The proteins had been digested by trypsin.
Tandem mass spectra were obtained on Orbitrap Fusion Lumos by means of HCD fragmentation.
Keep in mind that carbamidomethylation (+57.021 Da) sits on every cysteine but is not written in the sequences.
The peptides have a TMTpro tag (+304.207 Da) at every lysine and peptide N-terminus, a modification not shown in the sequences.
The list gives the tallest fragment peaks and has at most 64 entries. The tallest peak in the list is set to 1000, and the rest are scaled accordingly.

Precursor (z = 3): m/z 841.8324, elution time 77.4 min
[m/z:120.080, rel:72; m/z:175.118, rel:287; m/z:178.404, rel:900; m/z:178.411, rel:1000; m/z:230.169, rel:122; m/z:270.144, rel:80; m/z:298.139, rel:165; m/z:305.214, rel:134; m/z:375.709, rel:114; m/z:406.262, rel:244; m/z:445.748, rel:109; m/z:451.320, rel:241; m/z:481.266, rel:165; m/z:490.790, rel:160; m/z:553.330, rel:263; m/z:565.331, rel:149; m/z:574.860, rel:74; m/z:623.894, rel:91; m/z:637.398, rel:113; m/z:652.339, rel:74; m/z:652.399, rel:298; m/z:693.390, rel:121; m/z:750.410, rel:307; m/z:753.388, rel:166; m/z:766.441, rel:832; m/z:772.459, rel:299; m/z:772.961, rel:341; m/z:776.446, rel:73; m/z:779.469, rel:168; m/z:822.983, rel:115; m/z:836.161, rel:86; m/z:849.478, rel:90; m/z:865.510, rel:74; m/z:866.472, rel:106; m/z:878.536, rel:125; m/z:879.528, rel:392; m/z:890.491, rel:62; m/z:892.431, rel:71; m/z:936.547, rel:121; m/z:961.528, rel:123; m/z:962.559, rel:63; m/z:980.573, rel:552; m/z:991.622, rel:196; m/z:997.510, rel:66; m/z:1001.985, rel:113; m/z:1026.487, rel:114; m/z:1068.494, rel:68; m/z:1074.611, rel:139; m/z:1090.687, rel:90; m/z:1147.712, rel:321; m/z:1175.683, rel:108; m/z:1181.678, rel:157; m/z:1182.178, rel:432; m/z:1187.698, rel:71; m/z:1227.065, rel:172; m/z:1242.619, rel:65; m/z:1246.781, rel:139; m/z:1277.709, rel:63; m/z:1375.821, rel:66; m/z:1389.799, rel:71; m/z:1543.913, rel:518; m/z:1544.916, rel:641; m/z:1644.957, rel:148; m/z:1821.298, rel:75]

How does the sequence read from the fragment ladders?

The precursor ion (m/z 841.8324, charge 3+) has a neutral mass of 2522.475 Da.

Take water plus a proton (19.018) as the start and read the y series from the C-terminus:
y1 175.118: +156.100 = R
y ion 779.469: +604.351 = a gap that this step does not resolve
y ion 878.536: +99.067 = V
y ion 991.622: +113.086 = L/I
y ion 1090.687: +99.065 = V
y ion 1147.712: +57.025 = G
y ion 1246.781: +99.069 = V
y ion 1375.821: +129.040 = E
y ion 1543.913: +168.092 = tentatively A + P, order unknown
y ion 1644.957: +101.044 = T
Intact peptide (MH+) less the final y ion: 878.53 = a gap that this step does not resolve

The b ions, taken from the N-terminus, build up from a proton (1.007):
b1 406.262: +405.255 = T with the terminal +304.21
b2 553.330: +147.068 = F
b3 652.399: +99.069 = V
b4 766.441: +114.042 = N
b5 879.528: +113.087 = L/I
b6 980.573: +101.045 = T
b ion 1277.709: +297.136 = a gap that this step does not resolve

Result: TFVNLT[168.092]EVGVLV[604.351]R, incomplete where a mass is shown. Read L as L or I.

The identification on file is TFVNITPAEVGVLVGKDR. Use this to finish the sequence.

PA accounts for the 168.092 gap (calc. 168.090).
GK(tmtpro)D accounts for the 604.351 gap (calc. 604.351).
Peptide mass: 2522.472 Da (calculated).

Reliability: almost certain
Labelled peaks:
- 120.080: immonium F
- 175.118: y1+
- 270.144: int TPA
- 298.139: int PAE
- 305.214: tag ion
- 406.262: b1+
- 553.330: b2+
- 623.894: y9++
- 652.399: b3+
- 766.441: b4+
- 772.459: y12++
- 772.961: y12++ 13C
- 779.469: y4+
- 822.983: y13++
- 836.161: precursor-NH3+++
- 878.536: y5+
- 879.528: b5+
- 936.547: y15++
- 962.559: b6-H2O+
- 980.573: b6+
- 991.622: y6+
- 1090.687: y7+
- 1147.712: y8+
- 1246.781: y9+
- 1277.709: b9+
- 1375.821: y10+
- 1543.913: y12+
- 1544.916: y12+ 13C
- 1644.957: y13+